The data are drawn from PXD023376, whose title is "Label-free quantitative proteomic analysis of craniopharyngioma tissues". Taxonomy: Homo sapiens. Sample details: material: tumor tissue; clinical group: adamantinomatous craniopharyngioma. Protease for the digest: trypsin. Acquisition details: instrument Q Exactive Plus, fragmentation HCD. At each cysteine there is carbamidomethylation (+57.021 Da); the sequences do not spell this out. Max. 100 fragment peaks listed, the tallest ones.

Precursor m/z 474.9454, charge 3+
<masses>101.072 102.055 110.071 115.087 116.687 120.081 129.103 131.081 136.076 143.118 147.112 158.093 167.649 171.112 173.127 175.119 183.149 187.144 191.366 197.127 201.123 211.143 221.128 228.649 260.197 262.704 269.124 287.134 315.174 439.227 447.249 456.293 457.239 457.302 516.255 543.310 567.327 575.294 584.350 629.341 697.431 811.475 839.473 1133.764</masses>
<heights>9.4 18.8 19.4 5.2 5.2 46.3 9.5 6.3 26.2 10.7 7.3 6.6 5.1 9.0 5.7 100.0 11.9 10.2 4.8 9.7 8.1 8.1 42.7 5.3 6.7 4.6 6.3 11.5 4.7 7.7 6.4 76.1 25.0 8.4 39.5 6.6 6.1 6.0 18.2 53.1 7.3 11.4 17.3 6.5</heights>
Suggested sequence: RPFDLPLQPLAR
Assignment confidence: 0.99
Modifications: none
Monoisotopic mass: 1421.8143 Da
Bonds covered: 6 of 11
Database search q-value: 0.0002
Identified fragments: 101.072: Q immonium, 120.081: F immonium, 158.093: y(1)-NH3, 175.119: y(1), 183.149: int LP-CO, 211.143: int LP, 228.649: y(4) 2+, 315.174: b(5) 2+, 456.293: y(4), 516.255: b(4), 567.327: y(5)-NH3, 584.350: y(5), 629.341: b(5), 697.431: y(6), 811.475: a(7), 839.473: b(7)